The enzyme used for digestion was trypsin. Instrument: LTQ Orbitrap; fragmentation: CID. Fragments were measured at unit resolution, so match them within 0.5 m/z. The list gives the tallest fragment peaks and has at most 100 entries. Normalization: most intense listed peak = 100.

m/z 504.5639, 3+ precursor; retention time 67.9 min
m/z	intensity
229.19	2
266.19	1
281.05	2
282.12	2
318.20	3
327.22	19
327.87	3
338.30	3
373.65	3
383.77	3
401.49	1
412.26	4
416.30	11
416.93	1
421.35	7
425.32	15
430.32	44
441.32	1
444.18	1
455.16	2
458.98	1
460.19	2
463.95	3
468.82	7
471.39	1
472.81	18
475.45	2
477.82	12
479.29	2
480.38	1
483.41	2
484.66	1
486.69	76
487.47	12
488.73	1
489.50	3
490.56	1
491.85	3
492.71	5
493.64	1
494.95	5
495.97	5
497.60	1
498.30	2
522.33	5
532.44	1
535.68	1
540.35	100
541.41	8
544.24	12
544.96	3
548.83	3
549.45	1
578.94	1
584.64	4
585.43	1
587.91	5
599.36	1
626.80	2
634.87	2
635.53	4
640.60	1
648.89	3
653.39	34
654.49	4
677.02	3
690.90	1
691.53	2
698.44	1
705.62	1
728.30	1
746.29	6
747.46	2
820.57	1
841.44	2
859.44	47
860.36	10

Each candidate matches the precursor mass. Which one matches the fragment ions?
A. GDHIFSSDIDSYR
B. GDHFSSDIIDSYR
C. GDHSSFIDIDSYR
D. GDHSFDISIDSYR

Answer: B

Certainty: very strong, 99%
Assignments:
338.30 → y2 +YR
425.32 → y3 +S
540.35 → y4 +D
653.39 → y5 +I
327.22 → y5^2+
383.77 → y6^2+ +I
229.19 → b4^2+
544.24 → b5 +S
746.29 → b7 +SD
859.44 → b8 +I
430.32 → b8^2+
486.69 → b9^2+ +I
587.91 → b11^2+ +DS
522.33 → y4-H2O
477.82 → b9-H2O^2+
541.41 → y4 isotope
654.49 → y5 isotope
747.46 → b7 isotope
860.36 → b8 isotope